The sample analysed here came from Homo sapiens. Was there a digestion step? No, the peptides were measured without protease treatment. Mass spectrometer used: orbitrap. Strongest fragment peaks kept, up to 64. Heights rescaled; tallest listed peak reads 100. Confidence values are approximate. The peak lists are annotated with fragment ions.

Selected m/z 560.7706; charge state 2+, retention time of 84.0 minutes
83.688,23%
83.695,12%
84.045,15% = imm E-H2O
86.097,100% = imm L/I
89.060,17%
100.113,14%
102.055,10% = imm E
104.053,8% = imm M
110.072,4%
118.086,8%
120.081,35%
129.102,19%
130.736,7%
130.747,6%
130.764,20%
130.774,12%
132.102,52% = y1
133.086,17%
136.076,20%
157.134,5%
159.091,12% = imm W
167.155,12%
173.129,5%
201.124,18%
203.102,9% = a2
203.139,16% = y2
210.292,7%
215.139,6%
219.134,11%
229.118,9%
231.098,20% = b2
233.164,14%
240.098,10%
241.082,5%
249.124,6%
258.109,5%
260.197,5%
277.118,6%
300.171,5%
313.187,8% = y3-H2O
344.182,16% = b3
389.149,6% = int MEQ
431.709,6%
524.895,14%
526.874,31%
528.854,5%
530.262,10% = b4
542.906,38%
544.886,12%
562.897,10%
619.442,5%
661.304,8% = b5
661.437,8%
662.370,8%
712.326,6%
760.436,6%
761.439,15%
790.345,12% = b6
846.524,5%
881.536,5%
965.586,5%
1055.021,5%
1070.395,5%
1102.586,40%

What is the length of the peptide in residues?
Residue count: 9.

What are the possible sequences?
{"TELWMEQAL": 0.99}